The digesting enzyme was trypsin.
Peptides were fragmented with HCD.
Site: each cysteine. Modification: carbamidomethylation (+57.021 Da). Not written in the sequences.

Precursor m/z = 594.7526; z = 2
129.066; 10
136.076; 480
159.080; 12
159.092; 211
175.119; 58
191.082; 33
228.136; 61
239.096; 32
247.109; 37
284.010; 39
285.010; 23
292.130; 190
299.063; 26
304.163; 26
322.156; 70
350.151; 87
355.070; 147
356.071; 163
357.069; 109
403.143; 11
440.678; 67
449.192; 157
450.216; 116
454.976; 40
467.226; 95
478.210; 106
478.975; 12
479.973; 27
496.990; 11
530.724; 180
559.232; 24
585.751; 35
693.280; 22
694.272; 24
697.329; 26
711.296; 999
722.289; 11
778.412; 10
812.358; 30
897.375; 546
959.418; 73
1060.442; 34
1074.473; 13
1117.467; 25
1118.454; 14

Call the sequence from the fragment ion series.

The precursor is at m/z 594.7526, its charge is 2+, and its neutral mass is 1187.491 Da.

y ions: C-terminus first, starting mass water plus a proton (19.018):
y1 175.119: +156.101 = R
y2 304.163: +129.044 = E
y3 467.226: +163.063 = Y
y5 711.296: +244.070 = tentatively D + E, or M(+15.99) + P, order unknown
y6 897.375: +186.079 = W
y7 1060.442: +163.067 = Y
y8 1117.467: +57.025 = G
Beyond the last y ion, up to the whole peptide (MH+): 71.03 = A

b ladder (N-terminus first), start = proton (1.007):
b? 129.066: +128.059 = tentatively Q, or A + G, order unknown
b? 292.130: +163.064 = Y
b? 478.210: +186.080 = W

From these steps alone: AGYW(244.070 Da)YER.

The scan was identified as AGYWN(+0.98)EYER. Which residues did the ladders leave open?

244.070 Da is N(+0.98)E, whose residues add up to 244.070.
Total: 1187.488 Da calculated, 1187.491 Da from the precursor.

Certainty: 0.99
Peak annotations: 711.30 (y5) | 897.38 (y6) | 136.08 (imm Y) | 159.09 (imm W) | 292.13 (b3) | 530.72 (y7^2) | 449.19 (y6^2) | 450.22 (a4) | 478.21 (b4) | 467.23 (y3) | 350.15 (int. YW) | 322.16 (int. YW-CO) | 440.68 (y6-NH3^2) | 175.12 (y1) | 585.75 (prec-H2O^2) | 1060.44 (y7) | 304.16 (y2) | 1117.47 (y8) | 694.27 (y5-NH3) | 559.23 (y8^2) | 693.28 (y5-H2O) | 129.07 (b2)